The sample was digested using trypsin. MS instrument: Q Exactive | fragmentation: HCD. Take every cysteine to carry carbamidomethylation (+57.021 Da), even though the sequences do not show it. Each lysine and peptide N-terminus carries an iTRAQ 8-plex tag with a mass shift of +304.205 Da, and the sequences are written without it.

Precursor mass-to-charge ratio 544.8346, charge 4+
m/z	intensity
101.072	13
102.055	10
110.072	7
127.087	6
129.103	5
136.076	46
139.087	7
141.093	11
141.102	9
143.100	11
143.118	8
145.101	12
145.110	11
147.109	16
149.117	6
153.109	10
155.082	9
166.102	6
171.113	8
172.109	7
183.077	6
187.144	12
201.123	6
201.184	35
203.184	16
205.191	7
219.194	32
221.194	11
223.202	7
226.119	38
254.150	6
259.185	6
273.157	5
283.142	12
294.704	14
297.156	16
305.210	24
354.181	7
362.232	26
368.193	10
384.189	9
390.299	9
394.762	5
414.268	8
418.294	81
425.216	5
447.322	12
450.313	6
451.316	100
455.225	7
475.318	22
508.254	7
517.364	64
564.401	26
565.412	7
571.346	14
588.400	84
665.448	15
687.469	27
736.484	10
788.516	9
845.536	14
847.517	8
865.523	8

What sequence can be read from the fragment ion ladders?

A neutral mass of 2175.309 Da follows from the precursor at m/z 544.8346 with charge 4+.

In the y series, reading runs from the C-terminus and begins at water plus a proton (19.018):
y1 451.316: +432.298 = K(+304.21)
y2 564.401: +113.085 = L/I
y3 665.448: +101.047 = T
y4 736.484: +71.036 = A
y5 865.523: +129.039 = E
Going from the last y ion to the whole peptide (MH+): 1310.79 = an unread stretch

b series, read from the N-terminus, beginning at a proton (1.007):
b1 418.294: +417.287 = L/I with the terminal +304.21
b2 517.364: +99.070 = V
b3 588.400: +71.036 = A
b4 687.469: +99.069 = V
b5 788.516: +101.047 = T
b6 845.536: +57.020 = G

Given the precursor mass, the b ion at 845.536 and the y ion at 865.523 break bonds that are 466.26 apart: an unread stretch

From these steps alone: LVAVTG[466.26 Da]EATLK. Any L could be I.

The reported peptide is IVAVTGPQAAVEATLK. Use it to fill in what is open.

Gap 466.26 -> PQAAV (466.254)
Its calculated mass is 2175.309 Da, and the precursor gives 2175.309.

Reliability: near certain
Fragment ions: 451.32 = y1; 564.40 = y2; 665.45 = y3; 736.48 = y4; 865.52 = y5; 418.29 = b1; 517.36 = b2; 588.40 = b3; 687.47 = b4; 788.52 = b5; 845.54 = b6; 847.52 = y5-H2O; 390.30 = a1; 127.09 = internal GP-CO; 143.12 = internal VA-CO; 155.08 = internal GP; 171.11 = internal VA; 201.12 = internal VT; 226.12 = internal PQ; 283.14 = internal GPQ; 297.16 = internal PQA; 368.19 = internal PQAA; 384.19 = internal TGPQ; 101.07 = imm(Q); 102.06 = imm(E); 305.21 = cleaved tag